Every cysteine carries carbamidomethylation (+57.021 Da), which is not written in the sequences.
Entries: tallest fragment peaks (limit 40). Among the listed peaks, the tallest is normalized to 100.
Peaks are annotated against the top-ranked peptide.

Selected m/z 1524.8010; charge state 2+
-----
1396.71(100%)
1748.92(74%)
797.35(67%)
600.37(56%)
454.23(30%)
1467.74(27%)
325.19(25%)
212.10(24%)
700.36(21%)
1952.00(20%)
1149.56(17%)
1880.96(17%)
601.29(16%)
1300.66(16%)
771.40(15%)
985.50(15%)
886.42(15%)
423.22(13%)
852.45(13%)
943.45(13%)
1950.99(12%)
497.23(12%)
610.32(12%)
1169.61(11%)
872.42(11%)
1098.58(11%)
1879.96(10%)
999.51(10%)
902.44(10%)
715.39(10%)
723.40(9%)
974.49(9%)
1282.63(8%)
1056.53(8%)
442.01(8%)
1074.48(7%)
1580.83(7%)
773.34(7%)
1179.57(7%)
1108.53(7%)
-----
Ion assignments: 600.37: y6 | 715.39: y7 | 974.49: y9 | 1396.71: y13 | 1467.74: y14 | 1580.83: y15 | 1748.92: y17 | 1879.96: y18 | 1950.99: y19 | 610.32: b6 | 723.40: b7 | 852.45: b8 | 999.51: b9 | 1098.58: b10 | 1169.61: b11 | 1300.66: b12 | 1056.53: y10-NH3 | 1282.63: b12-H2O | 212.10: PN internal | 325.19: PNL internal | 423.22: PPEV internal | 454.23: PNLE internal | 601.29: PNLEF internal | 700.36: PNLEFV internal | 1880.96: y18 iso1 | 1952.00: y19 iso1
Shortlist:
* LIGDPNLEFVAMPALAPPEVQMDPTLAAK [probable]
Modified residues: none; Error: +5.3 ppm; Explained intensity: 73%; Organism: Sparus aurata; Precursor neutral mass: 3047.587 Da

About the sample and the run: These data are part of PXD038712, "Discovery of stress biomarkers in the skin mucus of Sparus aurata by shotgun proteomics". Sample from Sparus aurata. Conditions of this sample: material: skin mucus; treatment: repeated net-handling. For digestion, trypsin was used. Source instrument: Q Exactive.